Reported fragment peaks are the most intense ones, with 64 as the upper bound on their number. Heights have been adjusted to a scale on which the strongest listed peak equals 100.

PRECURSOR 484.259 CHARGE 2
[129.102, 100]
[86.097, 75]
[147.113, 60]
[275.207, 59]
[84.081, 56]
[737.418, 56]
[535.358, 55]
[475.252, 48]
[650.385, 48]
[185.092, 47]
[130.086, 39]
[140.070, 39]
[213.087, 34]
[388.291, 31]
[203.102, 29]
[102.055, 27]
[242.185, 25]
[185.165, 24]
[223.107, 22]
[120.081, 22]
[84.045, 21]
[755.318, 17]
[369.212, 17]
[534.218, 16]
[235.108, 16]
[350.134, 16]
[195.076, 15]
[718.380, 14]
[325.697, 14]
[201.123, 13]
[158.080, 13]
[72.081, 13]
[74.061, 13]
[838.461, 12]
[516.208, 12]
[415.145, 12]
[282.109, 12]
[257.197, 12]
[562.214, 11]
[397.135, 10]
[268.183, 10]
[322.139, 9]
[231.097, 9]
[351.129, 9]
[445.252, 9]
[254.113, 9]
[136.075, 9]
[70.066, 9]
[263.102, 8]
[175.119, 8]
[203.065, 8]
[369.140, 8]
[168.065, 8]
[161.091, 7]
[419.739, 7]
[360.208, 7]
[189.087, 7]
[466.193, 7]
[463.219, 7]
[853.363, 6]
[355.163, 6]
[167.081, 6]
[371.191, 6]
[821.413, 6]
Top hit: ETSN(+0.98)FIKK
Confidence: 99%
PTMs: deamidation on N4
Molecular formula: C43H70N10O15
Theoretical neutral mass: 966.5022 Da
Backbone bonds with an ion: 7 of 7
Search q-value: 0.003
Taxon: Saccharomyces cerevisiae
Observed mass: 966.503 Da
Marked peaks:
[129.102, 100] y1-H2O
[86.097, 75] immonium L/I
[147.113, 60] y1
[275.207, 59] y2
[84.081, 56] immonium K-NH3
[737.418, 56] y6
[535.358, 55] y4
[475.252, 48] parent-H2O 2+
[650.385, 48] y5
[185.092, 47] ?
[130.086, 39] y1-NH3
[140.070, 39] ?
[213.087, 34] b2-H2O
[388.291, 31] y3
[203.102, 29] a2
[102.055, 27] a1
[242.185, 25] int. IK
[185.165, 24] ?
[223.107, 22] ?
[120.081, 22] immonium F
[84.045, 21] immonium E-H2O
[755.318, 17] ?
[369.212, 17] y6 2+
[534.218, 16] ?
[235.108, 16] int. N(+0.98)F-CO
[350.134, 16] int. SN(+0.98)F
[195.076, 15] ?
[718.380, 14] ?
[325.697, 14] y5 2+
[201.123, 13] ?
[158.080, 13] ?
[72.081, 13] ?
[74.061, 13] immonium T
[838.461, 12] y7
[516.208, 12] ?
[415.145, 12] b4-H2O
[282.109, 12] ?
[257.197, 12] y2-H2O
[562.214, 11] b5-H2O
[397.135, 10] ?
[268.183, 10] y4 2+
[322.139, 9] ?
[231.097, 9] b2
[351.129, 9] ?
[445.252, 9] ?
[254.113, 9] ?
[136.075, 9] ?
[70.066, 9] ?
[263.102, 8] int. N(+0.98)F
[175.119, 8] ?
[203.065, 8] int. SN(+0.98)
[369.140, 8] ?
[168.065, 8] ?
[161.091, 7] int. TS-CO
[419.739, 7] y7 2+
[360.208, 7] y6-H2O 2+
[189.087, 7] int. TS
[466.193, 7] ?
[463.219, 7] int. SN(+0.98)FI
[853.363, 6] ?
[355.163, 6] ?
[167.081, 6] ?
[371.191, 6] ?
[821.413, 6] ?

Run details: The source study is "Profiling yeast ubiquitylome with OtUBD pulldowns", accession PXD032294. Source organism: Saccharomyces cerevisiae. Recorded for this sample: material: whole cell lysate, affinity pulldown eluate; medium: YPD; time: mid-exponential phase. The protease used was trypsin. Acquired on Q Exactive.